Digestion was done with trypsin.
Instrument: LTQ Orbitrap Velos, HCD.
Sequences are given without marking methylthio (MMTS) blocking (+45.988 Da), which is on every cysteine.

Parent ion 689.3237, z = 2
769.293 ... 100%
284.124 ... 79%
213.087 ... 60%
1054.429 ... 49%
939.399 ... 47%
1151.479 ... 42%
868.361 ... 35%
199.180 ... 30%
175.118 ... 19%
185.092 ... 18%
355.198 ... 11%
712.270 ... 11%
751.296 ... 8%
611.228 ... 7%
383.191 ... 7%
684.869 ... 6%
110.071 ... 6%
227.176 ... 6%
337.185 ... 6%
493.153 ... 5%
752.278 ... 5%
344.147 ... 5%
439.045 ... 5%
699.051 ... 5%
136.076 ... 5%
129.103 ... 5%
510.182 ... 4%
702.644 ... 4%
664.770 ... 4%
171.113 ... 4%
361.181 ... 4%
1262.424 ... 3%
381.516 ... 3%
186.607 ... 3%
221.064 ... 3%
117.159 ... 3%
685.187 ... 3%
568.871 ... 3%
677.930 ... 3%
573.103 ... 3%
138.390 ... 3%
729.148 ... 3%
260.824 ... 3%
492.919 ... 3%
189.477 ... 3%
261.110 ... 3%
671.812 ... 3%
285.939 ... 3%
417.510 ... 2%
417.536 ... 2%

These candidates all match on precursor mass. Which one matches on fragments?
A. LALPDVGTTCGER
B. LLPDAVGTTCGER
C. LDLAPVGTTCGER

LLPDAVGTTCGER (B). b and y ions matched: 7 for A, 11 for B and 7 for C.

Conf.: confident
Matched peaks: y(7) at 769.293 | PDA internal at 284.124 | PD internal at 213.087 | y(10) at 1054.429 | y(9) at 939.399 | y(11) at 1151.479 | y(8) at 868.361 | a(2) at 199.180 | y(1) at 175.118 | PD-28 internal at 185.092 | y(6) at 712.270 | y(5) at 611.228 | PDAV internal at 383.191 | b(2) at 227.176 | y(4)-17 at 493.153 | y(7)-17 at 752.278 | y(4) at 510.182 | AV internal at 171.113 | y(3) at 361.181